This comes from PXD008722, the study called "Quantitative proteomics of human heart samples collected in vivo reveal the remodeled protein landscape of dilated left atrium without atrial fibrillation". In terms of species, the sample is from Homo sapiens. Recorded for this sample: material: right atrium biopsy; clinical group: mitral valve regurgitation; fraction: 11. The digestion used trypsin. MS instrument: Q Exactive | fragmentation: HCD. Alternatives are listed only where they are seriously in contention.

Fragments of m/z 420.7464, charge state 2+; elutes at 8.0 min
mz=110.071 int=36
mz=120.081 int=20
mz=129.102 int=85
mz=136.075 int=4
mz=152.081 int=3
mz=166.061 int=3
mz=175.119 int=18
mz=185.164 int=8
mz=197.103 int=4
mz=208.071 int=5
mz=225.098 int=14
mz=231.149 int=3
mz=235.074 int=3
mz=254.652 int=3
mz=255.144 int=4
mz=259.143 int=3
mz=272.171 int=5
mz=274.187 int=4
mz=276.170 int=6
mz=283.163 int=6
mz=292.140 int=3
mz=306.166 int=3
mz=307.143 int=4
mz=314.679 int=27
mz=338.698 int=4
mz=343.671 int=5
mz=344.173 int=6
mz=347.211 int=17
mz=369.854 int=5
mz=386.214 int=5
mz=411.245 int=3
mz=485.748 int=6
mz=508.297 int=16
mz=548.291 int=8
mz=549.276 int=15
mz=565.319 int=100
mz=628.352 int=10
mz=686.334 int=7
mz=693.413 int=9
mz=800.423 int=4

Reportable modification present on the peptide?
None.

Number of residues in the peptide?
Peptide length = 7 residues.

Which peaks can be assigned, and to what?
- 175.119: y1 +R
- 274.187: y2 +V
- 411.245: y3 +H
- 508.297: y4 +P
- 254.652: y4 2+
- 565.319: y5 +G
- 283.163: y5 2+
- 693.413: y6 +K
- 347.211: y6 2+
- 276.170: b2 +FK
- 548.291: y5-NH3
- 338.698: y6-NH3 2+
- 259.143: b2-NH3
- 292.140: internal GPH
- 110.071: immonium H
- 120.081: immonium F

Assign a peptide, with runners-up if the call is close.
FKGPHVR, 0.99

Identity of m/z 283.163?
The peak at m/z 283.163 comes from y5 2+, that is, the last 5 residues (GPHVR), charge 2+.

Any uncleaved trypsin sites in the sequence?
Missed cleavages: 1; C-terminal to K2.

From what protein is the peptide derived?
Target of Nesh-SH3 (ABI3BP, Q7Z7G0), residues 791 to 797.